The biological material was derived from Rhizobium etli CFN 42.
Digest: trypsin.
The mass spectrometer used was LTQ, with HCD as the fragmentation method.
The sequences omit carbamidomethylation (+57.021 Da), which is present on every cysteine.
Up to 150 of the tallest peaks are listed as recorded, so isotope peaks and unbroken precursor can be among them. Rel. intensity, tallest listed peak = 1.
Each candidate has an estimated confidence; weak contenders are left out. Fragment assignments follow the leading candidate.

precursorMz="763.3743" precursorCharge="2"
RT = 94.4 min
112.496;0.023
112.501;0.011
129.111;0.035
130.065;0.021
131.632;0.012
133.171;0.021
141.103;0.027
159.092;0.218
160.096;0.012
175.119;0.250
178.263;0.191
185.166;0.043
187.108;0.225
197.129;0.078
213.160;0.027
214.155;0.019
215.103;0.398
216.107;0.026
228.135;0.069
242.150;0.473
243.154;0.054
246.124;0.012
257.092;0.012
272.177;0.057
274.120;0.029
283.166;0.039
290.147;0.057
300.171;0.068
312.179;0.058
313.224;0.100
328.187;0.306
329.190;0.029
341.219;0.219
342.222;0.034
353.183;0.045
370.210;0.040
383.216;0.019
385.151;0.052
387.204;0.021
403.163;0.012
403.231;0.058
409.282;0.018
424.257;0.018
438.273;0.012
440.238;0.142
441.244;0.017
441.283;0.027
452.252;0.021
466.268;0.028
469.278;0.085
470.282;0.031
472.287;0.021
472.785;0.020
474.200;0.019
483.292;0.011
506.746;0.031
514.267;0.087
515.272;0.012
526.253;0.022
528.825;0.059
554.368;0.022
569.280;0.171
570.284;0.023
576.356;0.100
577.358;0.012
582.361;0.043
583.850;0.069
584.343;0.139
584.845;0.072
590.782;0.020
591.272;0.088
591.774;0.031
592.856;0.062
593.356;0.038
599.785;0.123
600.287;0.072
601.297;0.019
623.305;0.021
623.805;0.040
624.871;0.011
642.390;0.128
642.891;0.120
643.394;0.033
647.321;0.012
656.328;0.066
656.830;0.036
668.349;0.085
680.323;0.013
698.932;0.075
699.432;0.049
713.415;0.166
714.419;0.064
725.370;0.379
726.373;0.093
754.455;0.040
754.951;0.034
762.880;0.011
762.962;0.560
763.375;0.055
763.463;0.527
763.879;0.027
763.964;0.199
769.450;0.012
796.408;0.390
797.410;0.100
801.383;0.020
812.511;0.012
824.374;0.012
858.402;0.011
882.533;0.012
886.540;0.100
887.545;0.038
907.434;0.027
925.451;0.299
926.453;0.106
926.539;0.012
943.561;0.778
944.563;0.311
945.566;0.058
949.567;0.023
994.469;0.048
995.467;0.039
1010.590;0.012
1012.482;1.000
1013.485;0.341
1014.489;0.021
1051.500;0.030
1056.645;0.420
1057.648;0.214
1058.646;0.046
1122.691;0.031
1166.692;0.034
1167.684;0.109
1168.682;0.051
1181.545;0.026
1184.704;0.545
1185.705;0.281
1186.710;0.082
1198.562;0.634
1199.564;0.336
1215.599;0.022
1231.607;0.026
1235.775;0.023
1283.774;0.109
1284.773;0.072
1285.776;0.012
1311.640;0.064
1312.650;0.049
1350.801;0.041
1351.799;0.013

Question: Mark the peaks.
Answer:
y1 +R	175.12
y2 +H	312.18
y3 +A	383.22
y4 +G	440.24
y5 +E	569.28
y6 +V	668.35
y7 +G	725.37
y8 +A	796.41
y9 +E	925.45
y10 +S	1012.48
y10^2	506.75
y11 +W	1198.56
y11^2	599.79
y12 +I	1311.64
y12^2	656.33
b2 +DV	215.10
b3 +I	328.19
b4 +W	514.27
b5 +S	601.30
b7 +EA	801.38
b8 +G	858.40
y9-18	907.43
y10-18	994.47
y11-17	1181.55
y11-18^2	590.78
y11-17^2	591.27
y12-18^2	647.32
a2	187.11
prec^2	763.38
int. VI-28	185.17
int. VI	213.16
int. AGV	228.14
int. WS-28	246.12
int. IW-28	272.18
int. WS	274.12
int. IW	300.17
int. WSE-18	385.15
int. IWS	387.20
int. WSE	403.16
int. WSEA	474.20
immonium W	159.09
immonium W iso1	160.10
b2 iso1	216.11
b3 iso1	329.19
y4 iso1	441.24
b4 iso1	515.27
y5 iso1	570.28
y11-17^2 iso1	591.77
y11^2 iso1	600.29
y12^2 iso1	656.83
y7 iso1	726.37
prec^2 iso1	763.88
y8 iso1	797.41
y9 iso1	926.45
y10-18 iso1	995.47
y10 iso1	1013.49
y10 iso2	1014.49
y11 iso1	1199.56
y12 iso1	1312.65

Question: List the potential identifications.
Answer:
1. DVIWSEAGVEGAHR (99%)

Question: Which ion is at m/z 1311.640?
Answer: m/z 1311.640 is labelled y12, which refers to the last 12 residues (IWSEAGVEGAHR), charge 1+.

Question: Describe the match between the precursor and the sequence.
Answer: By calculation the m/z is 763.3733, which means an error of +1.3 ppm.

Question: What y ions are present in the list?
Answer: y1, y2, y3, y4, y5, y6, y7, y8, y9, y10, y11 and y12.